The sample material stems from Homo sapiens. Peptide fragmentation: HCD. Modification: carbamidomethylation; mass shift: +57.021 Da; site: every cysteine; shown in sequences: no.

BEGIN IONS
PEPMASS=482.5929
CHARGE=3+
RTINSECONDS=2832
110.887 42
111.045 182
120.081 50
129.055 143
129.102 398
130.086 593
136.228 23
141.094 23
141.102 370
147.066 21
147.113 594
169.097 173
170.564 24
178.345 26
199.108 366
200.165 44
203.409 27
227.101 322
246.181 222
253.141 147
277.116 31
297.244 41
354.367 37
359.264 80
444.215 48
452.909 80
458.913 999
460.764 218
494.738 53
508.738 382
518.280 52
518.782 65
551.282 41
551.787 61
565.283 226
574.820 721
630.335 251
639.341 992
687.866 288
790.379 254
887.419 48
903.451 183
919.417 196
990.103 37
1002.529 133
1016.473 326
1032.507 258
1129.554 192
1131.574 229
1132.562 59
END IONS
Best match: APELDRFEELVK
Estimated confidence: secure
Molecular formula: C65H104N16O21
Precursor error: +0.5 ppm
Matched intensity: 65%
Backbone bonds with an ion: 8 of 11
From protein: UPF0193 protein EVG1 (C22orf23, Q9BZE7)
Organism: Homo sapiens
Neutral mass: 1444.757 Da
Fragment annotation: [(120.08, "imm F"), (129.10, "y1-H2O"), (130.09, "y1-NH3"), (141.10, "a2"), (147.11, "y1"), (169.10, "b2"), (199.11, "internal PE-CO"), (227.10, "internal PE"), (246.18, "y2"), (277.12, "internal FE"), (359.26, "y3"), (458.91, "y11^3+"), (460.76, "y7^2+"), (518.28, "y8^2+"), (518.78, "y8^2+ iso1"), (574.82, "y9^2+"), (630.34, "y10-H2O^2+"), (639.34, "y10^2+"), (687.87, "y11^2+")]